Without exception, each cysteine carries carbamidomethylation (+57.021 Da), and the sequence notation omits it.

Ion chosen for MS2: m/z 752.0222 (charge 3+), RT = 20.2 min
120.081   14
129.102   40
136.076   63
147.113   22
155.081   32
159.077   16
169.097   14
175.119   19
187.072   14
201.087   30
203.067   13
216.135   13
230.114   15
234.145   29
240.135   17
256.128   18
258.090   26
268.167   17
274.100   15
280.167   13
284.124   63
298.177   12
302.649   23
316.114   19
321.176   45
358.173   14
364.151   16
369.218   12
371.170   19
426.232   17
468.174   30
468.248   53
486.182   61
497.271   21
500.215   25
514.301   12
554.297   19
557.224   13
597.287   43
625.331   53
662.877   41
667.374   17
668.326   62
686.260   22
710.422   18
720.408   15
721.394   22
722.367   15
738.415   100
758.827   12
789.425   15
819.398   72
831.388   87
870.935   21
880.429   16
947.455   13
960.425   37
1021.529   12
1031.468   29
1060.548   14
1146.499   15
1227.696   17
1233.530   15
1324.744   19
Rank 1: APVTQQLPGESDAEYAEFSSK
Chance of being right: 99%
Monoisotopic mass: 2253.0437 Da
Share of listed intensity explained: 73%
Bond coverage: 17 of 20
Protein match: NAD-dependent epimerase/dehydratase domain-containing protein (LOC100821428, I1IIN2)
Observed mass: 2253.045 Da
Order not fixed by the main ion series: A1-P2, P8-E10
Annotation: 738.415 b7 | 831.388 y7 | 136.076 imm(Y) | 284.124 int(PGE) | 668.326 y6 | 486.182 int(PGESD) | 468.248 y4 | 625.331 b6 | 321.176 y3 | 597.287 y5 | 129.102 y1-H2O | 960.425 y8 | 155.081 int(PG) | 201.087 int(AE) | 234.145 y2 | 1031.468 y9 | 721.394 b7-NH3 | 147.113 y1 | 497.271 b5 | 554.297 int(PVTQQ) | 316.114 int(DAE) | 710.422 a7 | 426.232 int(PVTQ) | 667.374 int(PVTQQL) | 268.167 b3 | 364.151 int(AEY) | 159.077 int(GE-CO) | 1146.499 y10 | 1233.530 y11 | 720.408 b7-H2O | 230.114 int(TQ) | 169.097 b2 | 187.072 int(GE) | 358.173 int(TQQ) | 120.081 imm(F) | 216.135 y2-H2O | 203.067 int(SD) | 557.224 int(PGESDA) | 280.167 int(PVT-H2O) | 298.177 int(PVT) | 1021.529 b10 | 758.827 y14²⁺ | 369.218 b4

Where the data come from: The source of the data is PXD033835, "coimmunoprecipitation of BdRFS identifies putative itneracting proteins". Source species: Brachypodium distachyon. Conditions of this sample: material: leaf; health: healthy; extract: co-immunoprecipitation eluate, in-gel trypsin digest. Protein digestion was performed with trypsin. The mass spectrometer used was Q Exactive HF, with HCD as the fragmentation method.